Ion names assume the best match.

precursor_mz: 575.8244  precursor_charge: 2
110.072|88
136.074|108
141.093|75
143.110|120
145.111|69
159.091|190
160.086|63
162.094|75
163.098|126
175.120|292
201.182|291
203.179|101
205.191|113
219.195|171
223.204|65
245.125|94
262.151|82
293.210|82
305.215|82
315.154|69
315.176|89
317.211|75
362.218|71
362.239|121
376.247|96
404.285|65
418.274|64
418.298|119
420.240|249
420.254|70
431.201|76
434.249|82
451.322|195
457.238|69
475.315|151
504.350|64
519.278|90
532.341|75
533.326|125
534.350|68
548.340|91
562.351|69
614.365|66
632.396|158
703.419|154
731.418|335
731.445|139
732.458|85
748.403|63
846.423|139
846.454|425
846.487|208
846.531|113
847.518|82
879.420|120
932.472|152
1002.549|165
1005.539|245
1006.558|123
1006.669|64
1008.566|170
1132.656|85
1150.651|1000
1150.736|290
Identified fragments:
mz,ion
1150.651,parent
731.418,y6
175.120,y1
420.240,b1
159.091,immonium W
632.396,b3
703.419,b4
533.326,b2
245.125,y2-NH3
519.278,y4
262.151,y2
305.215,tag ion
431.201,y3-NH3
Interpretation: (itraq8)-DLVAWSR
Chance of being right: 99%
PTMs: an iTRAQ 8-plex tag on the N-terminus
Backbone bonds with an ion: 6 of 6
Protein: Bromo domain-containing protein (PHIP, A0ABI7YWS6)
Residues: 715-721
Taxon: Felis catus
Observed mass: 1149.634 Da
Stretches of unproven order: none

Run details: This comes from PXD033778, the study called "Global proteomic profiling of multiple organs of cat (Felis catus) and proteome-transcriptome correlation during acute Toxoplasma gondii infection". Organism of origin: Felis catus. Sample details: time: 7 days post-infection. Digestion of the proteins employed trypsin. Measured on TripleTOF 5600.